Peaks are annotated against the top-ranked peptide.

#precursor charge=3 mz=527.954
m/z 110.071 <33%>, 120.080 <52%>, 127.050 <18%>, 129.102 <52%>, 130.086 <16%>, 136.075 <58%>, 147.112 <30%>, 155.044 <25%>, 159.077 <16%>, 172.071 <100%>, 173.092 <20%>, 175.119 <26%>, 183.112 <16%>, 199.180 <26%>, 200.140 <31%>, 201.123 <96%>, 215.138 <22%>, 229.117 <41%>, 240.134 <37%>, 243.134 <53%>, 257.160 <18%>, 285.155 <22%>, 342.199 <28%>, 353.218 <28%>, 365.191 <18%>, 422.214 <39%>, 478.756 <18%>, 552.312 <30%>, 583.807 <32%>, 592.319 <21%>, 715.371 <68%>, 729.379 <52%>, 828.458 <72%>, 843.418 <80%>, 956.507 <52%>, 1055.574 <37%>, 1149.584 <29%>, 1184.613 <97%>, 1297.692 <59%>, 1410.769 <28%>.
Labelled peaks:
* 175.119 = y1
* 592.319 = y5
* 729.379 = y6
* 365.191 = y6^2
* 843.418 = y7
* 422.214 = y7^2
* 956.507 = y8
* 478.756 = y8^2
* 1055.574 = y9
* 1184.613 = y10
* 1297.692 = y11
* 1410.769 = y12
* 172.071 = b2
* 285.155 = b3
* 583.807 = y10-H2O^2
* 155.044 = b2-NH3
* 257.160 = a3
* 201.123 = internal-EV-CO
* 215.138 = internal-IE-CO
* 229.117 = internal-EV
* 243.134 = internal-IE
* 342.199 = internal-IEV
* 110.071 = imm H
* 120.080 = imm F
Call: GNIIEVINHNVGFR [almost certain, 99%]
Modifications: none
Calculated mass: 1580.8423 Da
Matched intensity: 66%
Bonds covered: 9 of 13
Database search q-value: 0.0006
Protein match: beta-galactosidase (Fjoh_2038, A5FIA3)
Protein positions: 330-343
Protein's organism: Flavobacterium johnsoniae
Precursor neutral mass: 1580.840 Da
Order not shown by the fragments: G1-N2, N10-F13

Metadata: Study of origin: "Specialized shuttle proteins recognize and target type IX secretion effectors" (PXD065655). organism=Flavobacterium johnsoniae. The proteins were cleaved with trypsin. Instrument: Q Exactive Plus. Peaks come from MaxQuant's processed lists, in which most multiply charged fragments are given as 1+.